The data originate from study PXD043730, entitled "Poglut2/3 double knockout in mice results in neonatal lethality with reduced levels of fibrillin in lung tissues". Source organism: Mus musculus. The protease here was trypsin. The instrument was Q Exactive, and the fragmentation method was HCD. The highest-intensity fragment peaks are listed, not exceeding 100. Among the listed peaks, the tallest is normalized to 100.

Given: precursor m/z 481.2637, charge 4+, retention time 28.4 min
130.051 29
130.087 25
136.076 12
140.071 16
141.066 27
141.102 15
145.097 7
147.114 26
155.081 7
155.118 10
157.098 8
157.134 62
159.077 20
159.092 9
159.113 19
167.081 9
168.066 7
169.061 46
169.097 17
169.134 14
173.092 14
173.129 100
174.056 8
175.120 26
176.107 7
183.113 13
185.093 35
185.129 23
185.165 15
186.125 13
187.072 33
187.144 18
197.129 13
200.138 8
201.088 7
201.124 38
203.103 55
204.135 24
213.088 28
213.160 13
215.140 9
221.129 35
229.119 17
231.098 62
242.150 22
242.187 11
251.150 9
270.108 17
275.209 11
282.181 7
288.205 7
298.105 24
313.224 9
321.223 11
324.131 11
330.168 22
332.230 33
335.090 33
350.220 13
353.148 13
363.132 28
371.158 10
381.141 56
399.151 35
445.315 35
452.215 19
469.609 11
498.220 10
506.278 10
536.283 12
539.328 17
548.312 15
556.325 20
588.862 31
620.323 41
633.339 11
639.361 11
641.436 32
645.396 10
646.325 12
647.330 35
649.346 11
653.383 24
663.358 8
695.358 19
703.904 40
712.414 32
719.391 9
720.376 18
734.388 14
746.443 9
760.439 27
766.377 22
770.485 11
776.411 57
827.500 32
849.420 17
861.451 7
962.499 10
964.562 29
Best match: EGETVTEVIHGEPVIK(cam)K (tentative, 45%); else EGETVTEVIHGEPVIKK(cam) (doubtful, 25%)
Measured neutral mass: 1921.026 Da
Ions assigned (first sequence):
130.087: y1-NH3
147.114: y1
159.077: a2
169.061: b2-H2O
187.072: b2
298.105: b3-H2O
321.223: y5²⁺
324.131: internal HGE
330.168: internal ETV
332.230: y2
350.220: internal VIH
399.151: b4-H2O
445.315: y3
469.609: y12³⁺
498.220: b5-H2O
539.328: y9²⁺
588.862: y10²⁺
641.436: y5
653.383: y11²⁺
703.904: y12²⁺
770.485: y6
827.500: y7
964.562: y8